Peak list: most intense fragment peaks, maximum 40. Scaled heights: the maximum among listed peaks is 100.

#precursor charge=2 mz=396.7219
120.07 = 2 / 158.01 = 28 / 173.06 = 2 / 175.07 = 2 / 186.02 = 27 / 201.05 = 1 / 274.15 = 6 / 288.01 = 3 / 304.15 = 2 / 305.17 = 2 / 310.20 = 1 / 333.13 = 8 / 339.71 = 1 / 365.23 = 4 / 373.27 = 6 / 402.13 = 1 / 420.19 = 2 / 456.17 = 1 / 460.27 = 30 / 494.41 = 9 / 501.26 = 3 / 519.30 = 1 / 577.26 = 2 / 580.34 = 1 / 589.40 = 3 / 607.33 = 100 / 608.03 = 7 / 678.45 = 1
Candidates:
* (cam)-GAFSVVR | 85%
PTMs: carbamidomethylation on the N-terminus
Mass error: +0.3 ppm
Matched intensity: 85%
Peak identities: y5 at 607.33; y4 at 460.27; a2 or y1-NH3 at 158.01; b2 at 186.02; b3 at 333.13; y3 at 373.27; y2 at 274.15; y5-H2O at 589.40; b5-H2O at 501.26; b4 at 420.19; y1 at 175.07; imm F at 120.07

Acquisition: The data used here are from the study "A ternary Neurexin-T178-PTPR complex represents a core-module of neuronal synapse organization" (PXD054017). Species in the dataset: Mus musculus and Rattus norvegicus. Sample details: material: brain membrane fraction; treatment: affinity purification with anti-NRX1-3; method: Orbitrap Elite, CID top10. Proteins were subjected to digestion with trypsin. Fragment tolerance: 0.5 m/z.